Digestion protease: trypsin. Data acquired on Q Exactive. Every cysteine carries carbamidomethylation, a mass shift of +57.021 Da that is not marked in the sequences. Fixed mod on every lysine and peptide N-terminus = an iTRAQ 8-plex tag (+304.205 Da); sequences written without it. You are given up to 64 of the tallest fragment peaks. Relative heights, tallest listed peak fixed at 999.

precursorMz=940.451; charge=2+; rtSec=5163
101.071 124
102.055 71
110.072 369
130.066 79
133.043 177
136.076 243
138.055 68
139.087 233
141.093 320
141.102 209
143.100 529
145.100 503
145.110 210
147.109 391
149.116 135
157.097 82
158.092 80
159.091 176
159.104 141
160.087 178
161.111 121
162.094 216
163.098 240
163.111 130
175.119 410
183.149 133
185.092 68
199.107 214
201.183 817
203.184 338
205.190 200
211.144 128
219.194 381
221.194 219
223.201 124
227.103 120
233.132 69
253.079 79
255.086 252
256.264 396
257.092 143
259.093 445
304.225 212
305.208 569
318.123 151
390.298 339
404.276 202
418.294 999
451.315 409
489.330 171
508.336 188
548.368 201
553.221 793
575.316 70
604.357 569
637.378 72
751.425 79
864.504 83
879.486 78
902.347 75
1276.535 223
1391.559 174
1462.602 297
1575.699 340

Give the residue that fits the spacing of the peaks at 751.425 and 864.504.
The gap equals 113.079 and corresponds to leucine or isoleucine (L/I), which has a residue mass of 113.084.

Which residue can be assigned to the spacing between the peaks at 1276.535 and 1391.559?
Measured gap 115.024 versus residue mass 115.027: a match to aspartate (D).

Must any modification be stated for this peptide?
None.

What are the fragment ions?
175.119,y1 +R
553.221,y4 +MSC
902.347,y7 +SFD
1276.535,y10 +FLN
1391.559,y11 +D
1462.602,y12 +A
418.294,b1 +I
489.330,b2 +A
604.357,b3 +D
751.425,b4 +F
864.504,b5 +L
158.092,y1-NH3
318.123,y2-NH3
390.298,a1
133.043,Imm-C(cam)
305.208,tag ion

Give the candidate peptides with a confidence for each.
IADFLNSFDMSCR (secure)

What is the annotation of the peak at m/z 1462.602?
The ion observed at m/z 1462.602 is y12. It represents the last 12 residues (ADFLNSFDMSCR), charge 1+.